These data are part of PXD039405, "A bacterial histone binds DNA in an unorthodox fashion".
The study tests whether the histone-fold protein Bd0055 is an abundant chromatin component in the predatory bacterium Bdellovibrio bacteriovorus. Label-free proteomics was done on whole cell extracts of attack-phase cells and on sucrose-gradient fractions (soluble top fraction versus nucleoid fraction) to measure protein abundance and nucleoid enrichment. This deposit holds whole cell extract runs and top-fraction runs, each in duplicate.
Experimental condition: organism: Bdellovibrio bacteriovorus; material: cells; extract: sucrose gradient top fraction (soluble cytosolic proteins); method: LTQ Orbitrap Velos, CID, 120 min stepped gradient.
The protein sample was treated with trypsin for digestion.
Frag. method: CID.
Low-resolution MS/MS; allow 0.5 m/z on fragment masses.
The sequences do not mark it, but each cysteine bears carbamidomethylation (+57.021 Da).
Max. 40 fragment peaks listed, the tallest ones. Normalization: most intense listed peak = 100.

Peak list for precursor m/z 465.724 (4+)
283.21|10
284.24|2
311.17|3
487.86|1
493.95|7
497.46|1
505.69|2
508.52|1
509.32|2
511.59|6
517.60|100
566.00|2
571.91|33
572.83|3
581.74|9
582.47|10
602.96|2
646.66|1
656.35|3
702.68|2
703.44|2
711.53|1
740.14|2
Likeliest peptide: FYAN[+0.9840]GREVEHFTFNK [probable, 90%]
PTMs: deamidation on N4; Chemical formula: C86H118N22O25; Bond coverage: 4 of 14; Order not fixed by the main ion series: N4-H10, F11-K15
Ions assigned: y13+++ 517.60 | y14+++ 571.91 | a2+ 283.21 | y12+++ 493.95 | y5+ 656.35 | b2+ 311.17 | y12++ 740.14